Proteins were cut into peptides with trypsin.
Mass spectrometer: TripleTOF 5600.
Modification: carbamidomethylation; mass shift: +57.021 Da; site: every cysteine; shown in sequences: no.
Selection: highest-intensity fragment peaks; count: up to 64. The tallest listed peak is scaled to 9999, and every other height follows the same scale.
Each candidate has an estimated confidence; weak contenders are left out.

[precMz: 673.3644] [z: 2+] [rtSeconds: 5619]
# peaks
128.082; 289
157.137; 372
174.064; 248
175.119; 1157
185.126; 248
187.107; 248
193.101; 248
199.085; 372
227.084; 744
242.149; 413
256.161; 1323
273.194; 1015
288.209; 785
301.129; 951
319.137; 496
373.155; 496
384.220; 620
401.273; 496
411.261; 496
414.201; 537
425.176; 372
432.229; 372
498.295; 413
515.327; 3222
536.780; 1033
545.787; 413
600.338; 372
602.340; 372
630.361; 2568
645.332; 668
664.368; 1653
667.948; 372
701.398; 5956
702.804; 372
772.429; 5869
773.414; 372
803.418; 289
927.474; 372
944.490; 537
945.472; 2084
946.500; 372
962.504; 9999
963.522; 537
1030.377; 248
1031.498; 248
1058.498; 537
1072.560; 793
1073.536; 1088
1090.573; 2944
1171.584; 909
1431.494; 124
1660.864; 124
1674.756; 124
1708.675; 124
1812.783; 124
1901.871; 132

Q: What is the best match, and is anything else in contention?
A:
  AALQW[+3.9949]AADNLLR - highly likely

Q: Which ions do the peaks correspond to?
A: 175.119 = y1+, 515.327 = y4+, 630.361 = y5+, 701.398 = y6+, 772.429 = y7+, 962.504 = y8+, 1090.573 = y9+, 545.787 = y9++, 256.161 = b3+, 384.220 = b4+, 645.332 = b6+, 498.295 = y4-NH3+, 944.490 = y8-H2O+, 945.472 = y8-NH3+, 1072.560 = y9-H2O+, 1073.536 = y9-NH3+, 536.780 = y9-H2O++, 664.368 = p-H2O++, 242.149 = int(LQ)

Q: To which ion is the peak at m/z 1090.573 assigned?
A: The peak at m/z 1090.573 is assigned to y9+, which represents the last 9 residues (QWAADNLLR), charge 1+.

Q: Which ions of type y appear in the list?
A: y1, y4, y5, y6, y7, y8 and y9.

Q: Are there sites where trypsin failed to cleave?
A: Count: 0.

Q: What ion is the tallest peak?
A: You are looking at y8+ at m/z 962.504, which corresponds to the last 8 residues (WAADNLLR), charge 1+.